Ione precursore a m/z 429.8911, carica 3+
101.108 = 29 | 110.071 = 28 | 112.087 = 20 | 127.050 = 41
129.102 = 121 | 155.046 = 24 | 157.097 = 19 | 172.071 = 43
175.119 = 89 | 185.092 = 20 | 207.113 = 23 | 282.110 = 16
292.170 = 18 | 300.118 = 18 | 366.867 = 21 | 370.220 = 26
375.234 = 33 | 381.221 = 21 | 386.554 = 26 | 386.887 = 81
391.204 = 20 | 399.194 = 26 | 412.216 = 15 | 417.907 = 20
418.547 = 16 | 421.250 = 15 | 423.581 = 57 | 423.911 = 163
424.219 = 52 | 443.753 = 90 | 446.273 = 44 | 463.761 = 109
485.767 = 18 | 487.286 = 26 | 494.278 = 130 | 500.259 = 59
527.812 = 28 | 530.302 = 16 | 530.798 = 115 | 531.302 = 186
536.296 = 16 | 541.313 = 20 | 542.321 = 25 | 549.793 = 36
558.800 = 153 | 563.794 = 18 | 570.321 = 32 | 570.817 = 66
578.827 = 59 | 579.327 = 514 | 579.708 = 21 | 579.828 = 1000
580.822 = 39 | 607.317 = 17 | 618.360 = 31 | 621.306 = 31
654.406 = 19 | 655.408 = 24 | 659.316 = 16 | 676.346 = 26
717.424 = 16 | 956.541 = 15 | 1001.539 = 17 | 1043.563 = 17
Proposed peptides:
  GNETFRHAVTR - 0.99
Theoretical neutral mass: 1286.6480 Da
Share of listed intensity explained: 19%
Bond coverage: 8 of 10
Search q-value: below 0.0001
Measured neutral mass: 1286.651 Da
Order taken from the database: G1-N2, V9-T10
Peak assignments:
101.108 = 29 [unknown] | 110.071 = 28 [H immonium] | 112.087 = 20 [R-NH3 immonium] | 127.050 = 41 [unknown]
129.102 = 121 [unknown] | 155.046 = 24 [b2-NH3] | 157.097 = 19 [unknown] | 172.071 = 43 [b2]
175.119 = 89 [y1] | 185.092 = 20 [unknown] | 207.113 = 23 [unknown] | 282.110 = 16 [unknown]
292.170 = 18 [y5^2] | 300.118 = 18 [unknown] | 366.867 = 21 [unknown] | 370.220 = 26 [y6^2]
375.234 = 33 [y3] | 381.221 = 21 [unknown] | 386.554 = 26 [unknown] | 386.887 = 81 [unknown]
391.204 = 20 [unknown] | 399.194 = 26 [unknown] | 412.216 = 15 [unknown] | 417.907 = 20 [unknown]
418.547 = 16 [unknown] | 421.250 = 15 [unknown] | 423.581 = 57 [unknown] | 423.911 = 163 [unknown]
424.219 = 52 [precursor-NH3^3] | 443.753 = 90 [y7^2] | 446.273 = 44 [y4] | 463.761 = 109 [unknown]
485.767 = 18 [y8-NH3^2] | 487.286 = 26 [unknown] | 494.278 = 130 [y8^2] | 500.259 = 59 [unknown]
527.812 = 28 [unknown] | 530.302 = 16 [unknown] | 530.798 = 115 [unknown] | 531.302 = 186 [unknown]
536.296 = 16 [unknown] | 541.313 = 20 [unknown] | 542.321 = 25 [unknown] | 549.793 = 36 [y9-H2O^2]
558.800 = 153 [y9^2] | 563.794 = 18 [unknown] | 570.321 = 32 [unknown] | 570.817 = 66 [unknown]
578.827 = 59 [unknown] | 579.327 = 514 [unknown] | 579.708 = 21 [unknown] | 579.828 = 1000 [unknown]
580.822 = 39 [unknown] | 607.317 = 17 [unknown] | 618.360 = 31 [unknown] | 621.306 = 31 [unknown]
654.406 = 19 [unknown] | 655.408 = 24 [unknown] | 659.316 = 16 [unknown] | 676.346 = 26 [unknown]
717.424 = 16 [unknown] | 956.541 = 15 [unknown] | 1001.539 = 17 [unknown] | 1043.563 = 17 [unknown]

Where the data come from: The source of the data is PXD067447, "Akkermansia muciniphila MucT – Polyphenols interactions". The material is from Akkermansia muciniphila ATCC BAA-835. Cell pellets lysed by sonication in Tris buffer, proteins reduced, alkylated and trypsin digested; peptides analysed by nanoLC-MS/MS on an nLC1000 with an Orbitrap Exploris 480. Sample conditions: strain: MucT (ATCC BAA-835); material: cells; medium: basal medium; treatment: vehicle control; time: 12 h. The sample was digested using trypsin. Mass spectrometer Orbitrap Exploris 480, fragmentation HCD.